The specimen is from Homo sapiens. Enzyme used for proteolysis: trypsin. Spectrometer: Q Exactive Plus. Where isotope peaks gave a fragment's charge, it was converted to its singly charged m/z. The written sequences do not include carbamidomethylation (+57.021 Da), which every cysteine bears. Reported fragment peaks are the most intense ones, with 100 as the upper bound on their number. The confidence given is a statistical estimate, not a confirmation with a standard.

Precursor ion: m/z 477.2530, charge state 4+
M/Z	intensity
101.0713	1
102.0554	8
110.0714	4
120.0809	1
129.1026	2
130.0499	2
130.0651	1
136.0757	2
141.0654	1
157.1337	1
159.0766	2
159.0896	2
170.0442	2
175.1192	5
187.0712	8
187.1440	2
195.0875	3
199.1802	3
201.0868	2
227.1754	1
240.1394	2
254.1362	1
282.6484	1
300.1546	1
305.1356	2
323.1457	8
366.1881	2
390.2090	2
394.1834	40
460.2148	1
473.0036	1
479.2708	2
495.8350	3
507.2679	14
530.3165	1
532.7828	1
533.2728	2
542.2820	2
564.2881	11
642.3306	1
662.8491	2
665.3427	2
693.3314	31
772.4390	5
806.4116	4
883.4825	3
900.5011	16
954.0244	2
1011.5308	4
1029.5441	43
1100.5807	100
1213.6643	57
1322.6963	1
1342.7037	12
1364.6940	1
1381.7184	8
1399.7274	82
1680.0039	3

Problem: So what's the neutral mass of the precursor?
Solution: Multiplying (m/z − 1.00728) by 4 gives a neutral mass of 1904.983 Da.

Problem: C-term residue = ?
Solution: The residue is arginine (R).

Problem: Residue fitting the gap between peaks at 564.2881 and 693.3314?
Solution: With a residue mass of 129.0426, glutamate (E) matches the gap of 129.0433.

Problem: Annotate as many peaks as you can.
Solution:
175.1192: y1 +R
530.3165: y4 +QAR
772.4390: y6 +LE
900.5011: y7 +Q
1029.5441: y8 +E
1100.5807: y9 +A
1213.6643: y10 +L
1342.7037: y11 +E
1399.7274: y12 +G
195.0875: b2 +HG
323.1457: b3 +Q
394.1834: b4 +A
507.2679: b5 +L
254.1362: b5 2+
564.2881: b6 +G
282.6484: b6 2+
693.3314: b7 +E
806.4116: b8 +L
642.3306: y5-NH3
883.4825: y7-NH3
1011.5308: y8-H2O
542.2820: y9-NH3 2+
662.8491: y11-H2O 2+
1381.7184: y12-H2O
305.1356: b3-H2O
366.1881: a4
479.2708: a5
159.0766: internal GE-CO
187.0712: internal GE
201.0868: internal AE
300.1546: internal LGE
101.0713: Imm-Q
102.0554: Imm-E
110.0714: Imm-H

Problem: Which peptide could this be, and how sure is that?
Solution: HGQALGELAEQLEQARR - almost certain, 99%

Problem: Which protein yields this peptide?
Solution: Myosin-14 (MYH14, Q7Z406), residues 1218 to 1234.